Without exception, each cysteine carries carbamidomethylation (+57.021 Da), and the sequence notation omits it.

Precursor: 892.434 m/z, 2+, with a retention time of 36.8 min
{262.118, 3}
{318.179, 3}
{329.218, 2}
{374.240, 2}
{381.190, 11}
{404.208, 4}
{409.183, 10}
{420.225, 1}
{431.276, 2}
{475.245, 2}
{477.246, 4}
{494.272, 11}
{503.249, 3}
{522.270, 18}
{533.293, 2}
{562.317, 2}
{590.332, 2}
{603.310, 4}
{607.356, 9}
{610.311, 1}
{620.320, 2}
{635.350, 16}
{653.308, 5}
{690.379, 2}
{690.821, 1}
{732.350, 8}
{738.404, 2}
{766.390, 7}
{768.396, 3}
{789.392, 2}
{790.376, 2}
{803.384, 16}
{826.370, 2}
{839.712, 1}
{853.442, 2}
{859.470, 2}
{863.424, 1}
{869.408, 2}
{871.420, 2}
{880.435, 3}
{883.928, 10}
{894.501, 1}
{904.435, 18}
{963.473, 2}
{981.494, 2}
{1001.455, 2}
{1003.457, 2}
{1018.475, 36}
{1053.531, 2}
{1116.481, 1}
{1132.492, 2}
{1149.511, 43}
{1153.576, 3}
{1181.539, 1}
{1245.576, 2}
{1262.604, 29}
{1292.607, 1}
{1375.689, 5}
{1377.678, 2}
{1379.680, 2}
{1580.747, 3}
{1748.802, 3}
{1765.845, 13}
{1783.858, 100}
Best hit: GFGFILMNTAEQADAAK
Confidence in the match: firm, 99%
Other contenders: nothing close
Modified residues: none
Intensity explained: 83%
Bonds covered: 11 of 16
From protein: RRM domain-containing protein (PDIGIT_LOCUS9093, A0A9W4XL55)
Position in protein: 136-152
Neutral mass: 1782.853 Da
Order not shown by the fragments: G1-G3, D14-K17
Assignments:
| m/z | ion |
|---|---|
| 404.208 | y4 |
| 475.245 | y5 |
| 603.310 | y6 |
| 732.350 | y7 |
| 803.384 | y8 |
| 904.435 | y9 |
| 1018.475 | y10 |
| 1149.511 | y11 |
| 1262.604 | y12 |
| 1375.689 | y13 |
| 262.118 | b3 |
| 409.183 | b4 |
| 522.270 | b5 |
| 635.350 | b6 |
| 766.390 | b7 |
| 880.435 | b8 |
| 981.494 | b9 |
| 1001.455 | y10-NH3 |
| 1132.492 | y11-NH3 |
| 1245.576 | y12-NH3 |
| 863.424 | b8-NH3 |
| 963.473 | b9-H2O |
| 1292.607 | b12-NH3 |
| 381.190 | a4 |
| 494.272 | a5 |
| 607.356 | a6 |
| 883.928 | prec-NH3^2 |
| 1783.858 | prec |
| 318.179 | int(GFI) |
| 374.240 | int(FIL) |

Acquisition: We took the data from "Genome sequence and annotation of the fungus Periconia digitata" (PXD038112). Sample organism: Periconia digitata. Sample details: strain: Y3 (CNCM I-4278); material: mycelium. Enzyme used for proteolysis: trypsin. Data acquired on timsTOF Pro.